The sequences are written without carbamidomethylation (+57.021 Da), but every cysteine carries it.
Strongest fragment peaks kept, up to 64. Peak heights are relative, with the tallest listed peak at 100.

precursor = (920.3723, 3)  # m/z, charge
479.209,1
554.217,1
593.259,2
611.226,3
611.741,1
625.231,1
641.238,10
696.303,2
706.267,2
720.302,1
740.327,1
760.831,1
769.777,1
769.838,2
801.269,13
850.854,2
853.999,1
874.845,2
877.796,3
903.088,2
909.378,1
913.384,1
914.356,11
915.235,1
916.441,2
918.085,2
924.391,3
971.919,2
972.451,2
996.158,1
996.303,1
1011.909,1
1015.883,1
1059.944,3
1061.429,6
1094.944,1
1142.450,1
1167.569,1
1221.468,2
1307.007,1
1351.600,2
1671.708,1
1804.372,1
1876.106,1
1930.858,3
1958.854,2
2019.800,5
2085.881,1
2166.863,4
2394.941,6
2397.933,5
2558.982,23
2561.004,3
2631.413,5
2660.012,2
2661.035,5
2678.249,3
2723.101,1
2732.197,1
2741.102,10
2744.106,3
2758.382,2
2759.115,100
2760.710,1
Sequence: VTYN[Deamidated]NFSWHASTECFLCSCCSK
Certainty: 0.70
Lower-ranked matches: VTYNN[Deamidated]FSWHASTECFLCSCCSK (prob. 0.15)
From protein: Testin (TES, Q9UGI8)
Position in protein: 375-396
Protein's organism: Homo sapiens
Precursor neutral mass: 2758.095 Da
Matched peaks (first sequence):
2759.12 p+
2558.98 y(20)+
801.27 y(6)+
914.36 y(7)+
641.24 y(5)+
1061.43 y(8)+
2661.04 y(21)+ 13C
2019.80 y(16)+
2166.86 y(17)+
611.23 y(9)++
1059.94 b(17)++
1930.86 a(16)+
1958.85 b(16)+
2660.01 y(21)+
593.26 b(5)+
696.30 b(12)-H2O++
1221.47 y(9)+
769.84 b(13)++
479.21 b(4)+
769.78 y(12)++
554.22 y(4)+
740.33 b(6)+
1307.01 b(21)++
1094.94 b(18)-NH3++
760.83 b(13)-H2O++

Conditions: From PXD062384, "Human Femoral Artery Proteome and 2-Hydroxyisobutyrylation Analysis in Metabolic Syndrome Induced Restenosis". Sampled organism(s): Homo sapiens. The digestion used trypsin. The data come from timsTOF Pro. The peak lists were processed by MaxQuant, which moves fragments of known charge to their 1+ m/z.